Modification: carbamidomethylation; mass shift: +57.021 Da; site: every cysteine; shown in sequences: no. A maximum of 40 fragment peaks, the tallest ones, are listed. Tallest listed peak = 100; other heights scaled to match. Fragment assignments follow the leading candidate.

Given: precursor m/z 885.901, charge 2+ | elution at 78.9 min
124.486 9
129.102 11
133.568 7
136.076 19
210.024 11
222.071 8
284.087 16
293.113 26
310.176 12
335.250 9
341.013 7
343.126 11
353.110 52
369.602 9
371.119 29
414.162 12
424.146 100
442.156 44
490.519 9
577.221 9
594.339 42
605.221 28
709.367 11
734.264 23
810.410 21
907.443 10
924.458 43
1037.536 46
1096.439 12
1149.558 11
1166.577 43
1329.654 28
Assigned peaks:
m/z 310.176: y2
m/z 594.339: y4
m/z 709.367: y5
m/z 810.410: y6
m/z 924.458: y7
m/z 1037.536: y8
m/z 1166.577: y9
m/z 1329.654: y10
m/z 284.087: b3
m/z 371.119: b4
m/z 442.156: b5
m/z 605.221: b6
m/z 734.264: b7
m/z 129.102: y1-H2O
m/z 1149.558: y9-NH3
m/z 353.110: b4-H2O
m/z 424.146: b5-H2O
m/z 343.126: a4
m/z 414.162: a5
m/z 293.113: internal YE
m/z 136.076: Imm-Y
Peptide: [Gln->pyro-Glu]-QGDSAYELNTDQRYK (prob. 99%)
PTMs: cyclisation to pyroglutamate on the N-terminus; Elemental formula: C75H111N21O29; Theoretical neutral mass: 1769.7857 Da; Matched intensity: 86%; Backbone bonds with an ion: 10 of 14; Protein match: Uncharacterized protein (LtaPh_1612200, A0A640KCQ4); Protein's organism: Leishmania tarentolae; Measured neutral mass: 1769.787 Da; Residues the ladder does not order: Q1-D3, Q12-R13, Y14-K15

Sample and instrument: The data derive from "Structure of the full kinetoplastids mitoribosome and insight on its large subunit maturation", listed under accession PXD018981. Species listed for the study: Leishmania tarentolae and Trypanosoma cruzi cruzi. Peptides were produced with trypsin as the protease. Data were collected on Q Exactive.